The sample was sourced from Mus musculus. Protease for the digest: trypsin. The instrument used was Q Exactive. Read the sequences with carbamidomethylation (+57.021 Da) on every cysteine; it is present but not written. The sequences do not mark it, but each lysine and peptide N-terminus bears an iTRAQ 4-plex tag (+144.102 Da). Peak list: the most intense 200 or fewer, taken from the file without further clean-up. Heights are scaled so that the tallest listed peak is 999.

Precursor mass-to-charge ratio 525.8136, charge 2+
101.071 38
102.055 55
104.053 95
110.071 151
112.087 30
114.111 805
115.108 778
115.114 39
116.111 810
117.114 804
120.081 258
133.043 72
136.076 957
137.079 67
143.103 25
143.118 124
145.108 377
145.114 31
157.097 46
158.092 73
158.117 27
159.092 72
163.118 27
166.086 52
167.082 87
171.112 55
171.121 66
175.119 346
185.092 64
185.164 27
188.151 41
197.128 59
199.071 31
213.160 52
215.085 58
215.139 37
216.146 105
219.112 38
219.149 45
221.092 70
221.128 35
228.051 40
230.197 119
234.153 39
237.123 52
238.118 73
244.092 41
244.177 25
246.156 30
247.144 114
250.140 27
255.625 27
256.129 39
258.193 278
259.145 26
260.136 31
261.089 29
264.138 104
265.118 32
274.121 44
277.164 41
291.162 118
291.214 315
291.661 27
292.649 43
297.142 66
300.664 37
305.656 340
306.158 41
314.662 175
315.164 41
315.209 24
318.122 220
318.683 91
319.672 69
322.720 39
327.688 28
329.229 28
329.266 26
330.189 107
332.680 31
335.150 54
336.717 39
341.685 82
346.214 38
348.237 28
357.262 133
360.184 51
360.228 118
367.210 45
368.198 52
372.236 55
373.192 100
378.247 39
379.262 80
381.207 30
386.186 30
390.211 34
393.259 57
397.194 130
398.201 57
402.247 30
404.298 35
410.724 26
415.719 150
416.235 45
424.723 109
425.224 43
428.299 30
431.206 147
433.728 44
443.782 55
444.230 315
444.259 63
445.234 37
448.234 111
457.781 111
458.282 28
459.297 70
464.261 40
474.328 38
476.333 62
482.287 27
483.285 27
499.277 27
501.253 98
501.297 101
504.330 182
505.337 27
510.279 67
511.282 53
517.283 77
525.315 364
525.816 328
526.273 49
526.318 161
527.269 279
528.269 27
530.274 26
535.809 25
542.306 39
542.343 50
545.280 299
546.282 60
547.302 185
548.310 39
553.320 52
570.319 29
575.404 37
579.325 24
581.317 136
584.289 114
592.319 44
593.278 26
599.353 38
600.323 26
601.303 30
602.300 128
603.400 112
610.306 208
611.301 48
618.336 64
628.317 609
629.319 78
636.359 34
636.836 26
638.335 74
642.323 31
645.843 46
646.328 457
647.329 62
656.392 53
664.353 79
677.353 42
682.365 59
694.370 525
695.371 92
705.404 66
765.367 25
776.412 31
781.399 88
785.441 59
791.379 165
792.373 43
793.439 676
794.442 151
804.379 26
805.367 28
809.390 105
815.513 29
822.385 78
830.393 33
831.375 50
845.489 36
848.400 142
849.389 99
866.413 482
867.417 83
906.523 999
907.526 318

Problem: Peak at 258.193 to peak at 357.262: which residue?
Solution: Gap 99.069: valine (V), residue mass 99.068.

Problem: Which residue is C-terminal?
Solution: Arginine (R).

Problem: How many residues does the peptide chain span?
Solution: Residues: 7.

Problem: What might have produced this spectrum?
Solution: {"LVFVLCR": "99%"}

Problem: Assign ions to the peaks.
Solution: 116.111 tag reporter | 114.111 tag reporter | 117.114 tag reporter | 115.108 tag reporter | 793.439 y(6) | 694.370 y(5) | 145.108 intact tag | 175.119 y(1) | 525.816 prec++ | 258.193 b(1) | 120.081 immonium F | 318.122 y(2)-NH3 | 547.302 y(4) | 504.330 b(3) | 526.318 prec++ M+1 | 794.442 y(6) M+1 | 431.206 y(3)-NH3 | 357.262 b(2) | 230.197 a(1) | 360.228 int. FVL | 603.400 b(4) | 448.234 y(3) | 373.192 int. VLC | 695.371 y(5) M+1 | 158.092 y(1)-NH3 | 133.043 immonium C(cam) | 459.297 int. VFVL | 476.333 a(3) | 335.150 y(2) | 548.310 y(4) M+1 | 115.114 tag reporter | 346.214 int. VFV | 575.404 a(4) | 776.412 y(6)-NH3 | 112.087 immonium R-NH3 | 505.337 b(3) M+1 | 329.266 a(2) | 530.274 y(4)-NH3

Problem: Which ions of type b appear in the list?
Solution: b1, b2, b3 and b4.

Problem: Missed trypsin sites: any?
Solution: None present.

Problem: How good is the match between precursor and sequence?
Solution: The m/z should be 525.8162 in theory, so the error is -4.9 ppm.